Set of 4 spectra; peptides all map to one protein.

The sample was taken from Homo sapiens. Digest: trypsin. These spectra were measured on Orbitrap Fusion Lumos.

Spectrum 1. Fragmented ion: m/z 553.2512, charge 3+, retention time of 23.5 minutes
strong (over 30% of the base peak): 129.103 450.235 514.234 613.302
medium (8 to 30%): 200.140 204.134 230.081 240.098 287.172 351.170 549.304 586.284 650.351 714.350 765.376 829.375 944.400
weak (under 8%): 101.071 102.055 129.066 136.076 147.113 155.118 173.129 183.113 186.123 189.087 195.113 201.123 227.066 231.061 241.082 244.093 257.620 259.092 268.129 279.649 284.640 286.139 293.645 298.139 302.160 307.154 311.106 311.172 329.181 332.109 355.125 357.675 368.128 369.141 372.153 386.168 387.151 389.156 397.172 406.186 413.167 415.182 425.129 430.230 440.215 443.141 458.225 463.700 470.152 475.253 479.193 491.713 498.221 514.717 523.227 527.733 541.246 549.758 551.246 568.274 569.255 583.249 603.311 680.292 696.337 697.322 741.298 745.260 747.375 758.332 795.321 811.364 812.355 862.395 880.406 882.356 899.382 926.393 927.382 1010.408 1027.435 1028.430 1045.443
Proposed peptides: {"AKEEQQDDTVYM[+15.9949]GK": "99%"}
Fragment matches:
514.234 y4
129.103 y1-H2O
450.235 y4-CH4SO
613.302 y5
351.170 y3
204.134 y2
944.400 b8
200.140 b2
549.304 y5-CH4SO
829.375 b7
287.172 y3-CH4SO
586.284 b5
650.351 y6-CH4SO
765.376 y7-CH4SO
173.129 internal-TV-CO
458.225 b4
369.141 internal-EEQ-H2O
1028.430 b9-H2O isotope
136.076 immonium Y
329.181 b3
926.393 b8-H2O
440.215 b4-H2O
311.106 internal-YM[+15.9949]
1027.435 b9-H2O
811.364 b7-H2O
880.406 y8-CH4SO
311.172 b3-H2O
568.274 b5-H2O
293.645 b5 2+
1045.443 b9
241.082 internal-EE-H2O
101.071 immonium Q
569.255 b5-NH3
244.093 internal-QD
201.123 internal-TV
259.092 internal-EE
523.227 b9 2+
387.151 internal-EEQ
307.154 y5 2+
527.733 y9-H2O 2+
697.322 b6-NH3
147.113 y1
257.620 y4 2+
183.113 b2-NH3
696.337 b6-H2O
357.675 b6 2+
368.128 internal-YM[+15.9949]G
372.153 internal-QQD
284.640 b5-H2O 2+
231.061 internal-DD
186.123 y2-H2O
332.109 internal-DDT
514.717 b9-NH3 2+
406.186 b7-H2O 2+
386.168 internal-EQQ
463.700 b8-H2O 2+
430.230 a4
102.055 immonium E

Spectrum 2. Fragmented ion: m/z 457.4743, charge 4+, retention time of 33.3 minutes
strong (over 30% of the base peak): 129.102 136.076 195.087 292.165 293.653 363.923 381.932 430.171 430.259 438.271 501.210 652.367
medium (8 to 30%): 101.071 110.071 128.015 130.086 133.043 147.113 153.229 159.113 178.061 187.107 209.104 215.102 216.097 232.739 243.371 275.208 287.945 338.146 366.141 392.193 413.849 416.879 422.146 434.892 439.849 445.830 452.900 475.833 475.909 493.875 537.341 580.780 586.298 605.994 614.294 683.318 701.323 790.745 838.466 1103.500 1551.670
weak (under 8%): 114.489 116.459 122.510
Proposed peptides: {"YEHALSQC[+57.0215]SVDVYKK": "99%"}
Fragment matches:
136.076 immonium Y
652.367 y5
438.271 y3
129.102 y1-H2O
501.210 b4
430.171 b3
614.294 b5
275.208 y2
537.341 y4
838.466 y7
133.043 immonium C(cam)
147.113 y1
338.146 internal-EHA
683.318 b6-H2O
701.323 b6
586.298 a5
130.086 y1-NH3
101.071 immonium Q
110.071 immonium H

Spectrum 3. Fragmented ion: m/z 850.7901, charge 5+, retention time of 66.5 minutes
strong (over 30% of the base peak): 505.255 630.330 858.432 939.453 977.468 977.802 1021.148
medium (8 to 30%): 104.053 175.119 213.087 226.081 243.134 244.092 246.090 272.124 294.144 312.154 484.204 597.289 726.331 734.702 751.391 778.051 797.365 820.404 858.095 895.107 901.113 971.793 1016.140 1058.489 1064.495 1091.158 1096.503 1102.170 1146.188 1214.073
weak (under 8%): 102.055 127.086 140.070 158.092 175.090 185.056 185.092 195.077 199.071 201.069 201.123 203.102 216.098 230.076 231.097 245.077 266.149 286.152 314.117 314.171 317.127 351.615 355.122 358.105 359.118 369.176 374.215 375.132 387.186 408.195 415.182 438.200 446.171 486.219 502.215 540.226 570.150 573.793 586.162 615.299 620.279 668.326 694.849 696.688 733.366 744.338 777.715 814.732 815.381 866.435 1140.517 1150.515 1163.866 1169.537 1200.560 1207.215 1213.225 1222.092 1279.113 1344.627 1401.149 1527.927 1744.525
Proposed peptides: {"ETVGDLEAMNEMNDELQENARETELELREQLDMAGAR": "99%"}
Fragment matches:
977.802 y25 3+ isotope
977.468 y25 3+
1021.148 y26 3+
858.432 y22 3+ isotope
505.255 y5
939.453 y24 3+
630.330 y11 2+
820.404 y21 3+
901.113 y23 3+
858.095 y22 3+
1102.170 y28 3+
484.204 b5-H2O
778.051 y20 3+ isotope
104.053 immonium M
272.124 internal-VGD
213.087 b2-H2O
751.391 y13 2+
312.154 b3-H2O
734.702 y19 3+
243.134 internal-LE
246.090 internal-MN
597.289 b6-H2O
175.119 y1
244.092 internal-NE
797.365 b8-H2O
226.081 internal-NE-H2O
726.331 b7-H2O
777.715 y20 3+
203.102 a2
231.097 b2
815.381 b8
866.435 y15 2+
744.338 b7
102.055 a1
1169.537 y30 3+
733.366 y7
375.132 internal-MNE
446.171 internal-EAMN
230.076 internal-ND
216.098 internal-NE-CO
314.171 internal-LEA
369.176 b4-H2O
615.299 b6
201.123 internal-TV
486.219 internal-DELQ
286.152 y3-NH3
359.118 internal-NDE
696.688 y18 3+
620.279 y6
317.127 internal-AMN
245.077 internal-DE
158.092 y1-NH3
415.182 internal-GDLE
694.849 y12 2+
374.215 y4
502.215 b5
387.186 b4
573.793 y10 2+

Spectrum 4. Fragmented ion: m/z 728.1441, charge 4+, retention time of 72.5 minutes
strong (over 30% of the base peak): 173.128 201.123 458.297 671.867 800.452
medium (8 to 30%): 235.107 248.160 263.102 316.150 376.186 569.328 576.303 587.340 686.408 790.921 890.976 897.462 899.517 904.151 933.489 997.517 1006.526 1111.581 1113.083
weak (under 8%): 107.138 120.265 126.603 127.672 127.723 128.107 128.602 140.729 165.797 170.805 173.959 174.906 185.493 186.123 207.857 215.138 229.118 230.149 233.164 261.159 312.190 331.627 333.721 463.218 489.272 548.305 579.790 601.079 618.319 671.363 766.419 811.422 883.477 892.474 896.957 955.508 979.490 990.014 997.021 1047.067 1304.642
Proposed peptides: {"SLDFLIELLHKDQLDETVNVEPLTK": "99%"}
Fragment matches:
173.128 a2
458.297 y4
800.452 y7
201.123 b2
263.102 internal-DF
587.340 y5
248.160 y2
316.150 b3
686.408 y6
376.186 internal-LDF
235.107 internal-DF-CO
997.517 b17-NH3 2+
569.328 y5-H2O
576.303 b5
890.976 b15 2+
933.489 y16 2+
899.517 y8
261.159 internal-FL
997.021 b17-H2O 2+
463.218 b4
229.118 internal-LD
312.190 internal-PLT
215.138 internal-LT
489.272 internal-LDFL
230.149 y2-H2O
548.305 a5
233.164 internal-FL-CO

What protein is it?
Dynactin subunit 1 (DCTN1, Q14203).

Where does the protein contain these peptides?
ETVGDLEAMNEMNDELQENARETELELREQLDMAGAR (459-495), YEHALSQCSVDVYKK (670-684), SLDFLIELLHKDQLDETVNVEPLTK (698-722), AKEEQQDDTVYMGK (1234-1247).

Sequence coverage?
91 out of 1278 residues (7%).